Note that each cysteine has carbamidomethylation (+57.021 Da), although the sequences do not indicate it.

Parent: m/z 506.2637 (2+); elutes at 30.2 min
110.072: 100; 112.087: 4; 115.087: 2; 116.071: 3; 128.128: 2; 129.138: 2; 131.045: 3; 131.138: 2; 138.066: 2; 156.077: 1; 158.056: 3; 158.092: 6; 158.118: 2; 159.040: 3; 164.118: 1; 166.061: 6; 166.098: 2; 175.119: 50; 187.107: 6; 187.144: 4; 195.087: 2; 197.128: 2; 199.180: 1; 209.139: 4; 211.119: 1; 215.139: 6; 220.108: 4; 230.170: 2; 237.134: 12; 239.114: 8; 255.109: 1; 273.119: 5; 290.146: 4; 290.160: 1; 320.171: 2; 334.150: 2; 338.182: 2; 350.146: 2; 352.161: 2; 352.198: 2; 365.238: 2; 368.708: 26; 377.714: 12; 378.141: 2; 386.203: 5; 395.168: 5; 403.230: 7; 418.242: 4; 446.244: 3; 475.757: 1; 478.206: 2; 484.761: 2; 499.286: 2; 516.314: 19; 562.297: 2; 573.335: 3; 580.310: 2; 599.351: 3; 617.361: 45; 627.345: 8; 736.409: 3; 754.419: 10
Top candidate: [Carbamyl]-DVHTLLDR - secure
PTMs: carbamylation on the N-terminus
Chemical formula: C42H70N14O15
Theoretical neutral mass: 1010.5145 Da
Protein match: Exosome complex component RRP41 (EXOSC4, Q9NPD3)
Position in protein: 223-230
Species: Homo sapiens
Order not shown by the fragments: none
Peak identities:
175.119: y1 +R
290.146: y2 +D
403.230: y3 +L
516.314: y4 +L
617.361: y5 +T
754.419: y6 +H
377.714: y6^2
159.040: b1 +[Carbamyl]-D
395.168: b3 +VH
158.092: y1-NH3
273.119: y2-NH3
386.203: y3-NH3
499.286: y4-NH3
599.351: y5-H2O
736.409: y6-H2O
368.708: y6-H2O^2
418.242: y7-H2O^2
478.206: b4-H2O
131.045: a1
187.144: int. TL-CO
197.128: int. TL-H2O
209.139: int. VH-CO
211.119: int. HT-CO
215.139: int. TL
237.134: int. VH
239.114: int. HT
320.171: int. VHT-H2O
338.182: int. VHT
352.198: int. HTL
110.072: H immonium
112.087: R-NH3 immonium

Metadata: The sample was obtained from Homo sapiens. Human lung cancer cell line U1810 was transfected with a miR-372-3p mimic (AAGUGC seed motif) or a control siRNA, in biological triplicate. Proteome changes were measured by TMT-10plex labelling with HiRIEF fractionation to find targets of AAGUGC-microRNAs. Recorded for this sample: strain: U1810; material: lung cancer cell line cells; time: 32 h after transfection; method: TMT-10plex, HiRIEF, Q Exactive. Enzymatic digestion was performed using trypsin. Fragmentation type: HCD.